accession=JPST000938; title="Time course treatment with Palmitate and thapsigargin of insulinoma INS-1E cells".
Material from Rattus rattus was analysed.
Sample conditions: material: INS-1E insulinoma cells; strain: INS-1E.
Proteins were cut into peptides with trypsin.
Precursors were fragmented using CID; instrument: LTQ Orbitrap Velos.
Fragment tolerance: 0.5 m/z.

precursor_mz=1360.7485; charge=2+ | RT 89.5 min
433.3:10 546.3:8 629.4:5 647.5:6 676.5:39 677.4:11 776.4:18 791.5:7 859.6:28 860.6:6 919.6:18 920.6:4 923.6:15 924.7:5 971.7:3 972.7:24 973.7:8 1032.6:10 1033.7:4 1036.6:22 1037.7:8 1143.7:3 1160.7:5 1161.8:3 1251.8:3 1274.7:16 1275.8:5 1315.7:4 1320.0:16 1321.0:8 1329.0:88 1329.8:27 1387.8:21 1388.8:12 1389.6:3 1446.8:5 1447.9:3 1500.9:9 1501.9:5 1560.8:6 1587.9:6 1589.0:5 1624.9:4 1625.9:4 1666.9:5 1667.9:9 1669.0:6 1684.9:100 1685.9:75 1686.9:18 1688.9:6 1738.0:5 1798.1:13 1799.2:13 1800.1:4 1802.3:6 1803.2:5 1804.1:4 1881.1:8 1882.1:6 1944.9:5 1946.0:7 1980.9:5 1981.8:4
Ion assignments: 676.5 = y6 | 791.5 = y7 +D | 919.6 = y9 +GA | 1032.6 = y10 +L | 1160.7 = y11 +Q | 1274.7 = y12 +N | 1387.8 = y13 +L | 1500.9 = y14 +I | 1587.9 = y15 +S | 1684.9 = y16 +P | 1798.1 = y17 +L | 433.3 = b1 +[+304.2054]-Q | 546.3 = b2 +L | 647.5 = b3 +T | 776.4 = b4 +E | 923.6 = b5 +M[+15.9949] | 1036.6 = b6 +L | 1446.8 = b10 | 1688.9 = b12 +NQ | 1802.3 = b13 +L | 1143.7 = y11-NH3 | 1666.9 = y16-H2O | 1667.9 = y16-NH3 | 629.4 = b3-H2O | 1315.7 = b9-H2O | 677.4 = y6 isotope | 920.6 = y9 isotope | 924.7 = b5 isotope | 1033.7 = y10 isotope | 1161.8 = y11 isotope | 1275.8 = y12 isotope | 1388.8 = y13 isotope | 1447.9 = b10 isotope | 1501.9 = y14 isotope | 1589.0 = y15 isotope | 1669.0 = y16-NH3 isotope | 1685.9 = y16 isotope | 1799.2 = y17 isotope | 1803.2 = b13 isotope
Best match: [+304.2054]-QLTEM[+15.9949]LPSILNQLGADSLTSLR
Est. probability: 0.90
Modified residues: an iTRAQ 8-plex tag on the N-terminus and oxidation on M5; Molecular formula: C110[13C]7H202N31[15N]O39S; Calculated mass: 2719.4733 Da; Share of listed intensity explained: 63%; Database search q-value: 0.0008